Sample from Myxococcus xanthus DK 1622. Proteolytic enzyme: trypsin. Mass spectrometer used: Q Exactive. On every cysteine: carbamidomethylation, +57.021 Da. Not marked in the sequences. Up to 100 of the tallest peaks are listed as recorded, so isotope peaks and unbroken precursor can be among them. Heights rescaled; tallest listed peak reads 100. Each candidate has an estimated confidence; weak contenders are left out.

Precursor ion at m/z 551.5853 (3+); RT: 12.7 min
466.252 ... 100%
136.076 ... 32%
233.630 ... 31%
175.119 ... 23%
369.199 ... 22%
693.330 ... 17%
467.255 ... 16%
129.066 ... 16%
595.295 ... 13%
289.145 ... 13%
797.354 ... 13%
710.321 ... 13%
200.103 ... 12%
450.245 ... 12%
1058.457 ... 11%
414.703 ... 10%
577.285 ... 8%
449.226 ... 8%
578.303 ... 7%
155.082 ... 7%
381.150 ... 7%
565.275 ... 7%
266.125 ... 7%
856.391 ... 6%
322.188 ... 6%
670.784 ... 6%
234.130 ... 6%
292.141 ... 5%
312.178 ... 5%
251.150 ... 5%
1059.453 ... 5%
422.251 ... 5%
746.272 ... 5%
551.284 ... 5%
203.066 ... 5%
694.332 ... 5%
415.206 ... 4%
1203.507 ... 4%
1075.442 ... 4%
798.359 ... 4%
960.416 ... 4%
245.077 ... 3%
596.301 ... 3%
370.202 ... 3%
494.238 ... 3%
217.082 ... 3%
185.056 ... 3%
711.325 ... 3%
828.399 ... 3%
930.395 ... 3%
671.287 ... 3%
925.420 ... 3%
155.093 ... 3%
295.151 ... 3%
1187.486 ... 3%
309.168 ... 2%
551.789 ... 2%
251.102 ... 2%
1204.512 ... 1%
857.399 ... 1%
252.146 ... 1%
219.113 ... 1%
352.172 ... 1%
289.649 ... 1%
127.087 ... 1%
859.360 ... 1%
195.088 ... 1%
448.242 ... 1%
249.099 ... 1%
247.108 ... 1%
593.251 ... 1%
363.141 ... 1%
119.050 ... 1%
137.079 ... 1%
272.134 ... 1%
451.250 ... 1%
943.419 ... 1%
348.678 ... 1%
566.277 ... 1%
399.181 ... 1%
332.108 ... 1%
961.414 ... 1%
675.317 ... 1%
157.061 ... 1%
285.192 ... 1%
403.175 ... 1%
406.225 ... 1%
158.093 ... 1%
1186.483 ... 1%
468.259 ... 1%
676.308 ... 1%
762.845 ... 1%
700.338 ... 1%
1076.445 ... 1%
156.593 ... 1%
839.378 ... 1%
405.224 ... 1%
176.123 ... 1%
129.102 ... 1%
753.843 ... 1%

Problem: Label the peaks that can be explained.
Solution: y1 +R 175.119; y2 +H 312.178; y2^2 156.593; y3 +G 369.199; y4 +P 466.252; y4^2 233.630; y5 +E 595.295; y6 +D 710.321; y7 +S 797.354; y7^2 399.181; y8 +Y 960.416; y9 +D 1075.442; y10 +Q 1203.507; y11^2 +H 670.784; y13^2 +AL 762.845; b2 +GA 129.066; b3 +A 200.103; b5 +LH 450.245; b6 +Q 578.303; b7 +D 693.330; b8 +Y 856.391; b9 +S 943.419; b10 +D 1058.457; b11 +E 1187.486; y1-17 158.093; y2-17 295.151; y3-17 352.172; y4-18 448.242; y4-17 449.226; y5-18 577.285; y5-18^2 289.145; y10-17 1186.483; y10-18^2 593.251; y13-18^2 753.843; b7-18 675.317; b7-17 676.308; b9-18 925.420; a5 422.251; a8 828.399; int PG-28 127.087; int PG 155.082; int SD-18 185.056; int GH 195.088; int SD 203.066; int DE-28 217.082; int DE 245.077; int YS 251.102; int LH 251.150; int HQ 266.125; int PGH 292.141; int ALH 322.188; int SDE 332.108; int HQD 381.150; int LHQD 494.238; Y immonium 136.076; Y immonium+i 137.079; y1+i 176.123; y4^2+i 234.130; y5-18^2+i 289.649; y3+i 370.202; b5+i 451.250; y4+i 467.255; y4+2i 468.259; y5+i 596.301; y11^2+i 671.287; b7+i 694.332; y6+i 711.325; y7+i 798.359; b8+i 857.399; y8+i 961.414; b10+i 1059.453; y9+i 1076.445; y10+i 1204.512

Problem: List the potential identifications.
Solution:
- GAALHQDYSDEPGHR (confidence 99%)